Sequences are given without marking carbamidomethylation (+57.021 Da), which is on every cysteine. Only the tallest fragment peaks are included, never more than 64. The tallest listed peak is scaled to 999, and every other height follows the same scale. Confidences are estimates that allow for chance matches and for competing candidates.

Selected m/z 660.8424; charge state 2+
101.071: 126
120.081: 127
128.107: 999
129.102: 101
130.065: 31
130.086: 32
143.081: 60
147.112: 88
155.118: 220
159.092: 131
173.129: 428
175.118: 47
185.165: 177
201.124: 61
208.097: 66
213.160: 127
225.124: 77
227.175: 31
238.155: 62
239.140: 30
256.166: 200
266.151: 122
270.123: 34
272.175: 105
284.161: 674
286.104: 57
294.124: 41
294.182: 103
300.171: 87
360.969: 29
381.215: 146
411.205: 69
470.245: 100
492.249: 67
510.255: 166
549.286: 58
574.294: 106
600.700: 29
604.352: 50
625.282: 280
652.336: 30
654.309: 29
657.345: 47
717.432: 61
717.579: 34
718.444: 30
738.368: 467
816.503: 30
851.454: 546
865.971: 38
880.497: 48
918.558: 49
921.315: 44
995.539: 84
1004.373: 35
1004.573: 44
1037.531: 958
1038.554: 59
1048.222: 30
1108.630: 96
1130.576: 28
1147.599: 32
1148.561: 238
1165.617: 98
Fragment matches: 128.107 [a1], 1037.531 [y8], 284.161 [b2], 851.454 [y7], 738.368 [y6], 625.282 [y5], 1148.561 [y9-NH3], 256.166 [a2], 510.255 [y4], 381.215 [y3], 159.092 [immonium W], 120.081 [immonium F], 101.071 [immonium Q], 266.151 [b2-H2O], 574.294 [y9-H2O++], 272.175 [internal WL-CO], 294.182 [y2], 129.102 [y1-H2O], 470.245 [b3], 147.112 [y1], 300.171 [internal WL], 492.249 [y4-H2O], 130.086 [y1-NH3], 227.175 [internal LL], 652.336 [precursor-NH3++]
Suggested sequence: (ac)-LQWLLDESFK
Est. probability: 99%
Mods: acetylation on the N-terminus
Calculated mass: 1319.6762 Da
Matched intensity: 69%
Bonds covered: 8 of 9
Taxon: Homo sapiens
Measured neutral mass: 1319.670 Da

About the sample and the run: The sample is from Homo sapiens. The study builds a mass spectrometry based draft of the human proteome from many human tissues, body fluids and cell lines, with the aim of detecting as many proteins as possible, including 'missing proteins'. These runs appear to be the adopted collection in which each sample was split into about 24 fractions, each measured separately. Digestion was done with trypsin. The peptide ions were fragmented by HCD.